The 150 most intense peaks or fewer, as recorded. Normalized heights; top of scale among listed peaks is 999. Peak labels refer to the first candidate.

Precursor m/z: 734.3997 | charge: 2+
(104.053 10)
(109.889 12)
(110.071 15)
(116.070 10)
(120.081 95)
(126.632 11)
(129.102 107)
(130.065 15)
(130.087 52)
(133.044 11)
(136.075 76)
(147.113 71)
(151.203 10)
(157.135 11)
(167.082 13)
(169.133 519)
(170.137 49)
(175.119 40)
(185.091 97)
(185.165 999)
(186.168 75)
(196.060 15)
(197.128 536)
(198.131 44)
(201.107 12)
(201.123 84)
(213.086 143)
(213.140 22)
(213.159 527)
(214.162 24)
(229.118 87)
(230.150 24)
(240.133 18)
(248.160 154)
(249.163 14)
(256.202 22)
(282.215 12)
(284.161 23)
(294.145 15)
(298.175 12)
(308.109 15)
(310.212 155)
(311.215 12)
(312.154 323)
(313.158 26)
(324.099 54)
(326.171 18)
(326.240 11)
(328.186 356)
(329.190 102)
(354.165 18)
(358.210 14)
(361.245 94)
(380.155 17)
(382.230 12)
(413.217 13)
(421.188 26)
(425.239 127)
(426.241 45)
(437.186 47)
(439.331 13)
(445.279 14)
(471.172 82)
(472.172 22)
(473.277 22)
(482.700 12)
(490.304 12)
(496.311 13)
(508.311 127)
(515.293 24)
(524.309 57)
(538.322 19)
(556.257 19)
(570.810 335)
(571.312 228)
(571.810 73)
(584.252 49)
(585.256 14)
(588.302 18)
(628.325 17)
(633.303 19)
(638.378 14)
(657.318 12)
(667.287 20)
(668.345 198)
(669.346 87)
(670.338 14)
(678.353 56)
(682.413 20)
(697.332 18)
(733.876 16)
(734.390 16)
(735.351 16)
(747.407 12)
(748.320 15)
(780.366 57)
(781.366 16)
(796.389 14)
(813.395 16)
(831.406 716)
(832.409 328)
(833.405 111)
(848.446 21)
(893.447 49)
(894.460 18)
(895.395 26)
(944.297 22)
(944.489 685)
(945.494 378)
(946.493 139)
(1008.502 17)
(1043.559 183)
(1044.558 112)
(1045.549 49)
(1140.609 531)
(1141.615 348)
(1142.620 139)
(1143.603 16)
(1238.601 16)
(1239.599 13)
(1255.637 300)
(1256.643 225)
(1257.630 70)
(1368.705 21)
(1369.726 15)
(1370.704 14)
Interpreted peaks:
185.17,a2
831.41,y6
944.49,y7
197.13,internal PV
1140.61,y9
213.16,b2
169.13,internal PV-CO
945.49,y7 isotope
328.19,b3
1141.62,y9 isotope
570.81,y9++
832.41,y6 isotope
312.15,internal DPV
1255.64,y10
571.31,y9++ isotope
1256.64,y10 isotope
668.35,y5
1043.56,y8
310.21,internal PVI
248.16,y2
213.09,internal DP
946.49,y7 2nd isotope
1142.62,y9 2nd isotope
508.31,y4
425.24,b4
1044.56,y8 isotope
129.10,y1-H2O
329.19,b3 isotope
185.09,internal DP-CO
120.08,F immonium
361.25,y3
229.12,internal LD
669.35,y5 isotope
201.12,internal LD-CO
471.17,internal YC(cam)F
136.08,Y immonium
186.17,a2 isotope
571.81,y9++ 2nd isotope
147.11,y1
524.31,b5
324.10,internal YC(cam)
130.09,y1-NH3
170.14,internal PV-CO isotope
584.25,internal IYC(cam)F
437.19,internal IYC(cam)
426.24,b4 isotope
198.13,internal PV isotope
421.19,internal C(cam)FL
313.16,internal DPV isotope
230.15,y2-H2O
214.16,b2 isotope
472.17,internal YC(cam)F isotope
473.28,internal PVIY
633.30,internal PVIYC(cam)
326.17,internal LDP
628.33,y10++
1238.60,y10-NH3
813.40,y6-H2O
585.26,internal IYC(cam)F isotope
249.16,y2 isotope
1239.60,y10-NH3 isotope
496.31,a5
311.22,internal PVI isotope
490.30,y4-H2O
133.04,C(cam) immonium
Best match: VLDPVIYC(cam)FLTK, probability 99%
PTMs: carbamidomethylation on C8
Elemental formula: C70H110N14O18S
Calculated mass: 1466.7843 Da
Mass error: +0.4 ppm
Share of listed intensity explained: 89%
Order taken from the database: V1-L2

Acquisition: Sample species: Homo sapiens. Fragmentation used: HCD.